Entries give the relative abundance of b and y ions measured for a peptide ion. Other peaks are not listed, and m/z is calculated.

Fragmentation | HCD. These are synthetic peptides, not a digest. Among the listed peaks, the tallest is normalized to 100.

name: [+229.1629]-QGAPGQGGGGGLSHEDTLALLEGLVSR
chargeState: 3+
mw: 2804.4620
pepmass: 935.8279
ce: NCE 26
175.119 | 33 (y1+)
358.229 | 16 (b1+)
486.287 | 36 (b3+)
531.325 | 36 (y5+)
660.367 | 20 (y6+)
695.855 | 41 (b14++)
760.376 | 63 (b15++)
768.420 | 33 (b6+)
773.452 | 37 (y7+)
776.920 | 44 (y14++)
817.890 | 63 (b16++)
820.436 | 33 (y15++)
868.414 | 51 (b17++)
886.536 | 43 (y8+)
924.956 | 44 (b18++)
939.485 | 20 (b9+)
960.474 | 100 (b19++)
1017.016 | 49 (b20++)
1053.527 | 21 (b11+)
1073.558 | 32 (b21++)
1138.079 | 43 (b22++)
1160.598 | 31 (y24++)
1166.612 | 53 (b12+)
1171.704 | 36 (y11+)
1286.731 | 36 (y12+)
1415.774 | 40 (y13+)

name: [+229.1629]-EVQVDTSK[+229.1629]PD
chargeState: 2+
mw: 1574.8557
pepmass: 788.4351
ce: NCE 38
231.098 | 11 (y2+)
359.213 | 100 (b1+)
458.281 | 54 (b2+)
586.340 | 67 (b3+)
588.355 | 18 (y3+)
673.390 | 93 (b8++)
675.387 | 17 (y4+)
685.408 | 31 (b4+)
721.916 | 5 (b9++)
776.435 | 56 (y5+)
800.435 | 70 (b5+)
891.462 | 28 (y6+)
901.483 | 16 (b6+)
988.515 | 19 (b7+)
990.531 | 16 (y7+)
1118.589 | 15 (y8+)
1217.657 | 14 (y9+)

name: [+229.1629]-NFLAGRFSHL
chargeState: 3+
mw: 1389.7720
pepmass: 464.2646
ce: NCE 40
132.102 | 12 (y1+)
269.161 | 14 (y2+)
344.213 | 100 (b1+)
356.193 | 4 (y3+)
444.766 | 40 (b6++)
491.282 | 93 (b2+)
503.261 | 3 (y4+)
518.300 | 9 (b7++)
561.817 | 21 (b8++)
604.366 | 26 (b3+)
630.346 | 4 (b9++)
659.362 | 2 (y5+)
675.403 | 12 (b4+)
716.384 | 11 (y6+)
732.424 | 9 (b5+)
787.421 | 25 (y7+)
900.505 | 6 (y8+)
1047.573 | 3 (y9+)
1122.626 | 3 (b8+)

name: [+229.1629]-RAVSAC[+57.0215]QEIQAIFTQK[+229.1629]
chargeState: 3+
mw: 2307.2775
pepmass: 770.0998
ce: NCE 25
252.671 | 1 (y2++)
303.195 | 6 (y3++)
376.276 | 28 (y1+)
376.729 | 7 (y4++)
386.271 | 2 (b1+)
433.271 | 3 (y5++)
437.742 | 1 (b6++)
468.789 | 1 (y6++)
501.771 | 5 (b7++)
504.334 | 32 (y2+)
532.819 | 4 (y7++)
556.377 | 2 (b3+)
566.293 | 33 (b8++)
589.361 | 2 (y8++)
605.382 | 61 (y3+)
622.835 | 33 (b9++)
686.864 | 49 (b10++)
717.911 | 2 (y10++)
722.382 | 68 (b11++)
752.450 | 100 (y4+)
778.924 | 51 (b12++)
852.459 | 17 (b13++)
865.534 | 32 (y5+)
874.477 | 1 (b6+)
902.982 | 6 (b14++)
936.572 | 29 (y6+)
967.012 | 3 (b15++)
1002.535 | 2 (b7+)
1064.630 | 21 (y7+)
1131.578 | 7 (b8+)
1177.714 | 4 (y8+)
1244.662 | 8 (b9+)
1306.757 | 1 (y9+)
1372.720 | 3 (b10+)
1443.758 | 4 (b11+)
1556.842 | 2 (b12+)

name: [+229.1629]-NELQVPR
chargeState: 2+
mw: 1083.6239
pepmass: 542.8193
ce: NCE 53
175.119 | 38 (y1+)
272.172 | 32 (y2+)
344.213 | 39 (b1+)
371.240 | 4 (y3+)
473.256 | 100 (b2+)
499.299 | 2 (y4+)
586.340 | 27 (b3+)
612.383 | 4 (y5+)
714.398 | 8 (b4+)

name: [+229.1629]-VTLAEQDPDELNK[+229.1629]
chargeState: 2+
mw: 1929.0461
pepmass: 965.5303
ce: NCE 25
329.239 | 20 (b1+)
376.276 | 14 (y1+)
430.286 | 11 (b2+)
490.319 | 9 (y2+)
543.370 | 14 (b3+)
603.403 | 7 (y3+)
614.407 | 15 (b4+)
732.445 | 21 (y4+)
743.450 | 16 (b5+)
801.415 | 1 (y12++)
871.509 | 11 (b6+)
944.525 | 100 (y6+)
986.536 | 86 (b7+)
1059.552 | 13 (y7+)
1187.611 | 9 (y8+)
1198.615 | 15 (b9+)
1316.653 | 10 (y9+)
1327.658 | 6 (b10+)
1387.690 | 12 (y10+)
1440.742 | 4 (b11+)
1500.774 | 6 (y11+)
1554.785 | 5 (b12+)
1601.822 | 13 (y12+)

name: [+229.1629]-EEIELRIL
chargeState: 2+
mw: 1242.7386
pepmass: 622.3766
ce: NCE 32
132.102 | 3 (y1+)
245.186 | 9 (y2+)
359.213 | 16 (b1+)
401.287 | 6 (y3+)
488.255 | 21 (b2+)
500.287 | 100 (b6++)
514.371 | 91 (y4+)
556.829 | 20 (b7++)
601.339 | 19 (b3+)
643.414 | 4 (y5+)
730.382 | 77 (b4+)
756.498 | 11 (y6+)
843.466 | 7 (b5+)
885.540 | 9 (y7+)

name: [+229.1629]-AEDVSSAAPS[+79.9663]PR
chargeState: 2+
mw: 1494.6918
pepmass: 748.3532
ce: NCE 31
175.119 | 26 (y1+)
272.172 | 100 (y2+)
301.207 | 12 (b1+)
430.250 | 10 (b2+)
536.223 | 5 (y4+)
545.277 | 47 (b3+)
607.260 | 2 (y5+)
644.345 | 12 (b4+)
731.377 | 10 (b5+)
818.409 | 13 (b6+)
889.446 | 29 (b7+)
960.484 | 47 (b8+)

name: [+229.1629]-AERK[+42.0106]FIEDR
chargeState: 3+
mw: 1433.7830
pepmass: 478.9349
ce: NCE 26
175.119 | 58 (y1+)
266.640 | 2 (y4++)
290.146 | 51 (y2+)
293.679 | 9 (b3++)
378.732 | 6 (b4++)
419.188 | 7 (y3+)
425.227 | 2 (y6++)
430.250 | 4 (b2+)
452.266 | 6 (b5++)
503.277 | 8 (y7++)
508.808 | 7 (b6++)
532.273 | 11 (y4+)
573.329 | 91 (b7++)
586.351 | 8 (b3+)
630.843 | 100 (b8++)
679.341 | 7 (y5+)
849.446 | 4 (y6+)